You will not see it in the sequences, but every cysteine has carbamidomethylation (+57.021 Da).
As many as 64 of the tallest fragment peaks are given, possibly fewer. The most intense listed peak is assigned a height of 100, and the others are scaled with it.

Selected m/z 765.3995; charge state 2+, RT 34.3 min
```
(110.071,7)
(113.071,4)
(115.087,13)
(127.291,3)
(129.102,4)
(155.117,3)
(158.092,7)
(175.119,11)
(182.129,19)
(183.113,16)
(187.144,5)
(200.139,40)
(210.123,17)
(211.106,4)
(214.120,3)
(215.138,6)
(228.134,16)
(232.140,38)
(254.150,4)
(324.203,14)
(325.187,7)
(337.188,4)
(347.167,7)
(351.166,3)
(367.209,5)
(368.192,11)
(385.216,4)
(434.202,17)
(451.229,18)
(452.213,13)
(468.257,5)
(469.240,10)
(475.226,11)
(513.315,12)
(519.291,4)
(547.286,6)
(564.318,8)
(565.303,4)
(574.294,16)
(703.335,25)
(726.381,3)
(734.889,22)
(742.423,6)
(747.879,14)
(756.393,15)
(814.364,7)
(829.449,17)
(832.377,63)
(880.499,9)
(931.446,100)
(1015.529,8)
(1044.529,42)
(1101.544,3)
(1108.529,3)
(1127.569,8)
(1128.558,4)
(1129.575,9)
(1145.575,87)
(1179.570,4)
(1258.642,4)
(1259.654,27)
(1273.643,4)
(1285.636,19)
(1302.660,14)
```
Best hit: QVR(+0.98)TIVEEVQDGR [90%]
PTMs: citrullination on R3; Monoisotopic mass: 1528.7845 Da; Bond coverage: 11 of 12; Order taken from the database: Q1-V2
Ions assigned: y1-NH3 = 158.092, y1 = 175.119, TI-CO internal = 187.144, a2 = 200.139, b2-H2O = 210.123, b2-NH3 = 211.106, TI internal = 215.138, b2 = 228.134, y2 = 232.140, y3 = 347.167, b3-H2O = 367.209, b3-NH3 = 368.192, b3 = 385.216, b4-H2O = 468.257, b4-NH3 = 469.240, y4 = 475.226, y5 = 574.294, y6 = 703.335, precursor-H2O++ = 756.393, y7-H2O = 814.364, y7 = 832.377, y8 = 931.446, y9 = 1044.529, y10-H2O = 1127.569, y10-NH3 = 1128.558, y10 = 1145.575, y11-NH3 = 1285.636, y11 = 1302.660

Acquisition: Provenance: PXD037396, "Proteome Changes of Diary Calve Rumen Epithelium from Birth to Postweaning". Species: Bos taurus. Sample details: strain: Holstein; material: rumen epithelium. For digestion, trypsin was used. Spectra from Q Exactive HF, fragmentation method HCD.